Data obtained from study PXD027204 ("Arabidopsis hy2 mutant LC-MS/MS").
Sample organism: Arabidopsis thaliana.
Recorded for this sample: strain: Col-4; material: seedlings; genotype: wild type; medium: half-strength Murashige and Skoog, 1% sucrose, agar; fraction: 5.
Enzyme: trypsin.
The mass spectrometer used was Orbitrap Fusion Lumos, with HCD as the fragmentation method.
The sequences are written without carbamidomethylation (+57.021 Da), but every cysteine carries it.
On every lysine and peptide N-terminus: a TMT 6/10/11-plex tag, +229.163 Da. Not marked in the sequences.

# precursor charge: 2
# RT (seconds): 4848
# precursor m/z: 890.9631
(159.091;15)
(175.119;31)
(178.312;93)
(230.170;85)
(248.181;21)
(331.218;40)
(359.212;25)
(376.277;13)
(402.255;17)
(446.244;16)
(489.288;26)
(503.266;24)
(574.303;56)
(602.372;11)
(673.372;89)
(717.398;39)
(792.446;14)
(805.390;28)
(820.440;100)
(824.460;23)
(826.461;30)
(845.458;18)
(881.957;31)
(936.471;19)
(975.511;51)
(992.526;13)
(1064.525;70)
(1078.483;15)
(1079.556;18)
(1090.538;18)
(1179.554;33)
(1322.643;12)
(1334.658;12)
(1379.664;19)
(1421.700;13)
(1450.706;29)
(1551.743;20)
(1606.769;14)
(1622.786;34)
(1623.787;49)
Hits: {"TASIDQFSWGVANR": "99%"}
Calculated monoisotopic mass: 1779.9107 Da
Explained intensity: 40%
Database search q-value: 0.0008
Observed mass: 1779.912 Da
Explained peaks:
230.170 tag ion
1064.525 y9
331.218 b1
717.398 b5
1179.554 y10
881.957 prec-H2O^2
175.119 y1
1450.706 y13
489.288 b3
936.471 y8
1379.664 y12
845.458 b6
1079.556 b8
402.255 b2
159.091 W immonium
992.526 b7
602.372 b4